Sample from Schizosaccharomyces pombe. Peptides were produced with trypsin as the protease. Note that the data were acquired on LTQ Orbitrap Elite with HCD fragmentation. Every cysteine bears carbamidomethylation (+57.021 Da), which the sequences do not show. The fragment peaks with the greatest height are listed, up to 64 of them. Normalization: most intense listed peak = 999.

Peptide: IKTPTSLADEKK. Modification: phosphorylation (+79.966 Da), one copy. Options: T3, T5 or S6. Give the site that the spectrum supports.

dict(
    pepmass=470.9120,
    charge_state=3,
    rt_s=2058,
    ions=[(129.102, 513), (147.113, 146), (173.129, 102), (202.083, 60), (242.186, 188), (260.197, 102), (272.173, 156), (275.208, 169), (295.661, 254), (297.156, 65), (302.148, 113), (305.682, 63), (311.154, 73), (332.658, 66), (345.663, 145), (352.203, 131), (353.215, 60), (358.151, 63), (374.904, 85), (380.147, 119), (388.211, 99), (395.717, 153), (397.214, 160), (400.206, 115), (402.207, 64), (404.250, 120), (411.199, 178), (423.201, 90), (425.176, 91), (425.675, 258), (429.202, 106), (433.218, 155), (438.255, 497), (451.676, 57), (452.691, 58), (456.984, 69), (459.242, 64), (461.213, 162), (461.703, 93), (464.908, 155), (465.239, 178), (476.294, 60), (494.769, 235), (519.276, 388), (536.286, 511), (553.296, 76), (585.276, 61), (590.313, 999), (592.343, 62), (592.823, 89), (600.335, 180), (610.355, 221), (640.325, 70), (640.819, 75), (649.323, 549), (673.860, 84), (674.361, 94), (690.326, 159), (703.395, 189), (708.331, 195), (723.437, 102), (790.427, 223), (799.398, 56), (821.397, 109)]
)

Assigned site T3: IKT[+79.9663]PTSLADEKK. Supporting ion data: b(3)+ at 423.201 and y(9)++ at 494.769. Fit: T3, not T5. It is T3, and not S6, that fits y(7)++ at 395.717, y(9)++ at 494.769 and y(7)+ at 790.427.

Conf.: firm, 99%
Peak annotations: 147.11 (y(1)+); 275.21 (y(2)+); 404.25 (y(3)+); 519.28 (y(4)+); 590.31 (y(5)+); 295.66 (y(5)++); 703.40 (y(6)+); 352.20 (y(6)++); 790.43 (y(7)+); 395.72 (y(7)++); 494.77 (y(9)++); 585.28 (y(10)++); 649.32 (y(11)++); 433.22 (y(11)+++); 242.19 (b(2)+); 423.20 (b(3)+); 311.15 (b(5)++); 708.33 (b(6)+); 129.10 (y(1)-H2O+); 536.29 (y(10)-H3PO4++); 600.34 (y(11)-H3PO4++); 302.15 (b(5)-H2O++); 610.36 (b(6)-H3PO4+); 690.33 (b(6)-H2O+); 305.68 (b(6)-H3PO4++); 345.66 (b(6)-H2O++); 723.44 (b(7)-H3PO4+); 402.21 (b(7)-H2O++); 438.26 (precursor-H3PO4+++); 464.91 (precursor-H2O+++); 465.24 (precursor-NH3+++)